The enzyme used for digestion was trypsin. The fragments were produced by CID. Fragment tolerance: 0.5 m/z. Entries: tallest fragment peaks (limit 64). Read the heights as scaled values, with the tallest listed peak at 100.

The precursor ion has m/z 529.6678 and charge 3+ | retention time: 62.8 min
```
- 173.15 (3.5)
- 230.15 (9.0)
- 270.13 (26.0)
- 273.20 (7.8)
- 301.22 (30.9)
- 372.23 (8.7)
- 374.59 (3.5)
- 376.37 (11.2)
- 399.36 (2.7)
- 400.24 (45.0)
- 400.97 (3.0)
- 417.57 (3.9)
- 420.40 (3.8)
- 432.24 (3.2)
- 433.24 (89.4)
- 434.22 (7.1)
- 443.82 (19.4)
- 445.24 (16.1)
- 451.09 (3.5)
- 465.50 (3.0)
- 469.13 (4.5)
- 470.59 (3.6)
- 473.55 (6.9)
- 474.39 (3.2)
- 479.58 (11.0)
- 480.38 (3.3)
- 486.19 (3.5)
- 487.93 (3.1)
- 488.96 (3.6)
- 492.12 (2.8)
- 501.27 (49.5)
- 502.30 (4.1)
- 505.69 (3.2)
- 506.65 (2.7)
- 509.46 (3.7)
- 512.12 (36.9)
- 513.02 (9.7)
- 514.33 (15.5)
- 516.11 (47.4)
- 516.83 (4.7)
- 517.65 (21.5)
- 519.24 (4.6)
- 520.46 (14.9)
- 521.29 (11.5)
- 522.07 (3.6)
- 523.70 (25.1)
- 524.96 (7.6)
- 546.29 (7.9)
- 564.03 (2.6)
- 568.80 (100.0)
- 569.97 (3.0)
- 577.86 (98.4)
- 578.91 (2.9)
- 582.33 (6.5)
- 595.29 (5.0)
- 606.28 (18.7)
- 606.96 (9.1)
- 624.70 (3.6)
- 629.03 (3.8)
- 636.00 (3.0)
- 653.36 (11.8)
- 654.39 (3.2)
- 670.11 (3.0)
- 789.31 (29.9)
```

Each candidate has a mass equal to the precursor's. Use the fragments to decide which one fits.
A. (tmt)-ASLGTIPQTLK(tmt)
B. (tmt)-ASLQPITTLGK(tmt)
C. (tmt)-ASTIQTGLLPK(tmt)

It's B: (tmt)-ASLQPITTLGK(tmt). Per candidate, the matched b and y ions number 4 for A, 9 for B and 4 for C.

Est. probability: 99%
Fragment ions: 376.37 [y1], 433.24 [y2], 546.29 [y3], 301.22 [b1], 501.27 [b3], 577.86 [b9^2+], 606.28 [b10^2+], 568.80 [b9-H2O^2+], 273.20 [a1], 523.70 [parent-H2O^3+], 434.22 [y2 isotope], 502.30 [b3 isotope]